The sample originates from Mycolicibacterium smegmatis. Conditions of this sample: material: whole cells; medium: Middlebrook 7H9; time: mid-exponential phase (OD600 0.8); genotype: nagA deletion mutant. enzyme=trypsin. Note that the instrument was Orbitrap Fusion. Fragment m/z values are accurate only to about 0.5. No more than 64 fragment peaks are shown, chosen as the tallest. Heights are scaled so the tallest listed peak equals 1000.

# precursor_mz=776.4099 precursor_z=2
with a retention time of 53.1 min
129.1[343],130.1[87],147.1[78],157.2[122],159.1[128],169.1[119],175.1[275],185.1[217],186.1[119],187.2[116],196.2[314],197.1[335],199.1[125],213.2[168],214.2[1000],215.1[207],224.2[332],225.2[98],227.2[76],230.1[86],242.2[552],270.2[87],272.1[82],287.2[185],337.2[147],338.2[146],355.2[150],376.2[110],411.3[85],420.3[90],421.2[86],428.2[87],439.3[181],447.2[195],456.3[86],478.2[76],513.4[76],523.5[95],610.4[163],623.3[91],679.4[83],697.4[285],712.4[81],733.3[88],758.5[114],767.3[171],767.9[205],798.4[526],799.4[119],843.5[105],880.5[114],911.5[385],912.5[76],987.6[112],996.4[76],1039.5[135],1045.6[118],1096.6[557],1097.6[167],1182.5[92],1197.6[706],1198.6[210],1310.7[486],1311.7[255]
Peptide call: QIITGQLTSYASNR
How sure: 99%
Runners-up: n/a
Modified residues: none
Calculated mass: 1550.8053 Da
Bonds covered: 12 of 13
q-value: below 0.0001
Protein match: Binding-protein-dependent transport systems inner membrane component (MSMEI_0625, I7G245)
Protein's organism: Mycolicibacterium smegmatis
Observed mass: 1550.805 Da
Fragment matches: 214.2 (a2), 1197.6 (y11), 1096.6 (y10), 242.2 (b2), 798.4 (y7), 1310.7 (y12), 911.5 (y8), 224.2 (b2-H2O), 697.4 (y6), 175.1 (y1), 1311.7 (y12 13C), 1198.6 (y11 13C), 447.2 (y4), 439.3 (b4-NH3), 767.3 (precursor-H2O^2+), 1097.6 (y10 13C), 610.4 (y5), 355.2 (b3), 337.2 (b3-H2O), 1039.5 (y9), 157.2 (y1-H2O), 799.4 (y7 13C), 376.2 (y3), 623.3 (b6-H2O), 456.3 (b4), 679.4 (y6-H2O), 272.1 (y2-NH3), 712.4 (y13^2+), 513.4 (b5), 912.5 (y8 13C)